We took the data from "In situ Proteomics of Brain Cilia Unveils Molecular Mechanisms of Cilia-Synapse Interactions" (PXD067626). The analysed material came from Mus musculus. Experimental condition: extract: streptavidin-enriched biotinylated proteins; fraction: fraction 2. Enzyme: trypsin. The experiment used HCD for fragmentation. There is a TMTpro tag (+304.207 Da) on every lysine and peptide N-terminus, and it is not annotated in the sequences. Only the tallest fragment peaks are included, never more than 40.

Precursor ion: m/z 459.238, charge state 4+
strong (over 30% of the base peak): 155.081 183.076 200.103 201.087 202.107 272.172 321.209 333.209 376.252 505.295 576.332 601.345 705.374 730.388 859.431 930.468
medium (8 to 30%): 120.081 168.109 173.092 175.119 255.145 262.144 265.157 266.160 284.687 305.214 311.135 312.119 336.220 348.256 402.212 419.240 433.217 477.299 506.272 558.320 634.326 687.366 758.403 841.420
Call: AEAEAQAEELS[-18.0106]FPR
Confidence: long shot, 35%
Could also be: AEAEAQAEE[-18.0106]LSFPR [long shot, 20%]
Positional isomers that this scan does not fully resolve.
Assigned peaks under the best match:
120.081: imm(F)
173.092: EA-CO internal
175.119: y1
183.076: EA-H2O internal
200.103: AQ internal
201.087: EA internal
255.145: y2-NH3
272.172: y2
305.214: intact tag
348.256: a1
376.252: b1
402.212: y3-NH3
419.240: y3
477.299: a2
505.295: b2
558.320: b3-H2O
576.332: b3
601.345: y5
687.366: b4-H2O
705.374: b4
730.388: y6
758.403: b5-H2O
841.420: y7-H2O
859.431: y7
930.468: y8